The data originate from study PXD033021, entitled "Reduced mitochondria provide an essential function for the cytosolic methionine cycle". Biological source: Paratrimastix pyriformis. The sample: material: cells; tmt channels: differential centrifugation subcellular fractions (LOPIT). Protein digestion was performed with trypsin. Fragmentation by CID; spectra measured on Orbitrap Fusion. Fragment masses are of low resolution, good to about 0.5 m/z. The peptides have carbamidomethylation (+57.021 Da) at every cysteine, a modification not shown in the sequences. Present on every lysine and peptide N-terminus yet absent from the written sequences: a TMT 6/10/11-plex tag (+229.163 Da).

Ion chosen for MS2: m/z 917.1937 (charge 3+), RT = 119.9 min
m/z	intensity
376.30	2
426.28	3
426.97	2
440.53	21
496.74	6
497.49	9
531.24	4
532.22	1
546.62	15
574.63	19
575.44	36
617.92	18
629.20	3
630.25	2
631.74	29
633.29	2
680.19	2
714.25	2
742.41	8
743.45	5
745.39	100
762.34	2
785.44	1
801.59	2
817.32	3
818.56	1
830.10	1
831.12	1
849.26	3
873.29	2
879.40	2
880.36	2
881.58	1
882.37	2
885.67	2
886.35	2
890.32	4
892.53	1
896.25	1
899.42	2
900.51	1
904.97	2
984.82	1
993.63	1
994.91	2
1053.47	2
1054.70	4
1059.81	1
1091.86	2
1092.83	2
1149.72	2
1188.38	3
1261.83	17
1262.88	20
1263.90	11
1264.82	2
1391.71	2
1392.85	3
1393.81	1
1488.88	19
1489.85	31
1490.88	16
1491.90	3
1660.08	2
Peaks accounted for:
y3 +QEK: 633.29
y5 +QE: 890.32
y10: 1488.88
y10^2+: 745.39
y11^2+ +I: 801.59
b4: 629.20
b5 +I: 742.41
b6^2+ +H: 440.53
b7^2+ +L: 496.74
b8 +V: 1091.86
b8^2+: 546.62
b9^2+ +G: 574.63
b10 +I: 1261.83
b10^2+: 631.74
b14^2+: 849.26
b2-18: 426.28
b4 M+1: 630.25
ID: LTGQIHLVGIPPLQYQEQEK (0.99)
Monoisotopic mass: 2748.5580 Da
Precursor mass error: +0.5 ppm
Matched intensity: 54%
Backbone bonds with an ion: 10 of 19
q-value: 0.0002
From protein: Ribosome production factor 1 (PAPYR_6219, A0ABQ8UI52)
Protein positions: 584-603
Order not fixed by the main ion series: L1-Q4, P11-Q14, Q16-E17, Q18-K20